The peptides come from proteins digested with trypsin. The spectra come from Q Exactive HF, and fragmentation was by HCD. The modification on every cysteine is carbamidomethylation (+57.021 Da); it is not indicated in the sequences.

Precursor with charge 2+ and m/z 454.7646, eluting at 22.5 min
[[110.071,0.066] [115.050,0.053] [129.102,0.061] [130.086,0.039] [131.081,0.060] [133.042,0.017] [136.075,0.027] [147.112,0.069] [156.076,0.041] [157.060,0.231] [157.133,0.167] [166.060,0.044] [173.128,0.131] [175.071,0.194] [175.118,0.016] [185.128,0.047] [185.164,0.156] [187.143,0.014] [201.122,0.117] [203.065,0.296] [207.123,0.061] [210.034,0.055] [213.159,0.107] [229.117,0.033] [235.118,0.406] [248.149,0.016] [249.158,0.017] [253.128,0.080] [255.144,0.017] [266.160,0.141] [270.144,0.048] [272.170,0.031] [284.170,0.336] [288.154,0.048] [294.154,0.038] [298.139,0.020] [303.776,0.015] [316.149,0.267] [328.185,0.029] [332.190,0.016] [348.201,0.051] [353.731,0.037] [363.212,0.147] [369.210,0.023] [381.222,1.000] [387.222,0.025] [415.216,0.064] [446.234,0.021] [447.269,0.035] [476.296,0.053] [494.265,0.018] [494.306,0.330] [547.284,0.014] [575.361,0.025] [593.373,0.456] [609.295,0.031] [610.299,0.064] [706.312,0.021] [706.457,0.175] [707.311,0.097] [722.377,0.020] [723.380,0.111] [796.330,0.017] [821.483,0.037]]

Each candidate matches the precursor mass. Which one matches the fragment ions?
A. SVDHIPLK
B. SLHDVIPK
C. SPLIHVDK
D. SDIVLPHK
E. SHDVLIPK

D, peptide SDIVLPHK.

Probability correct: 0.99
Explained peaks:
y1: 147.112
y2: 284.170
y3: 381.222
y4: 494.306
y5: 593.373
y6: 706.457
y6++: 353.731
y7: 821.483
b2: 203.065
b3: 316.149
b4: 415.216
y1-H2O: 129.102
y1-NH3: 130.086
y2-H2O: 266.160
y3-H2O: 363.212
y4-H2O: 476.296
b3-H2O: 298.139
a2: 175.071
a3: 288.154
a4: 387.222
IV-CO internal: 185.164
DI-CO internal: 201.122
PH-CO internal: 207.123
IV internal: 213.159
DI internal: 229.117
PH internal: 235.118
DIV internal: 328.185
LPH internal: 348.201
VLPH internal: 447.269
imm(H): 110.071